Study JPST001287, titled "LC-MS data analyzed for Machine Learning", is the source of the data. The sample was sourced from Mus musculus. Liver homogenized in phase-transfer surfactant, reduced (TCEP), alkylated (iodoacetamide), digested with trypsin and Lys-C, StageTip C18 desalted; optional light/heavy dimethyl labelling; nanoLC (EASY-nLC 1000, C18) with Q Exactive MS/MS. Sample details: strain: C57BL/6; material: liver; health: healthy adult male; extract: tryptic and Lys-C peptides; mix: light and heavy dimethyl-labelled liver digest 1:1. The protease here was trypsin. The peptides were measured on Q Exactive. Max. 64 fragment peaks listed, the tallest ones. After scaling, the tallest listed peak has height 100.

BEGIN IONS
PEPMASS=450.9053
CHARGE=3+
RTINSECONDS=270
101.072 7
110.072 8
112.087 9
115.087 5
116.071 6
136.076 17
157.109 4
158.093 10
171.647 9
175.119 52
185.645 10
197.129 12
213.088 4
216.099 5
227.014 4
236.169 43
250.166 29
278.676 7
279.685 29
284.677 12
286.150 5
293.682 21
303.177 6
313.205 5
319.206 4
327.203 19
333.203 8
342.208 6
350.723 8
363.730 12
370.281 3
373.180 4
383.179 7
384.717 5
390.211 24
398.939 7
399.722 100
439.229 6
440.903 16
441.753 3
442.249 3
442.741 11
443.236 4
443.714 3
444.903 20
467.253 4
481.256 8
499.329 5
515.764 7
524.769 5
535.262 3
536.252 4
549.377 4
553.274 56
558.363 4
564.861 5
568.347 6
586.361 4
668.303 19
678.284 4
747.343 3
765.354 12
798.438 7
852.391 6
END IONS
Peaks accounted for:
mz,ion
101.07,immonium Q
112.09,immonium R-NH3
136.08,immonium Y
157.11,y1-H2O
158.09,y1-NH3
175.12,y1
185.65,b3^2
197.13,b2-NH3
213.09,int. PD
216.10,int. SQ
250.17,b4^2
284.68,b5-H2O^2
286.15,y2-NH3
293.68,b5^2
303.18,y2
333.20,b6-H2O^2
342.21,b6^2
370.28,b3
373.18,y3-NH3
383.18,y6^2
390.21,y3
399.72,b7^2
444.90,parent-H2O^3
481.26,b8^2
499.33,b4
515.76,b9-H2O^2
524.77,b9^2
535.26,y4-H2O
536.25,y4-NH3
553.27,y4
558.36,a5
568.35,b5-H2O
586.36,b5
668.30,y5
747.34,y6-H2O
765.35,y6
798.44,b7
852.39,y7
Top candidate: GK[Dimethyl]K[Dimethyl]ESPDYSQR - 90%
Mods: dimethylation on K2 and dimethylation on K3
Matched intensity: 69%
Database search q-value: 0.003
From protein: Cysteine sulfinic acid decarboxylase (Csad, Q9DBE0)
Residues: 423-433
Species: Mus musculus
Precursor neutral mass: 1349.694 Da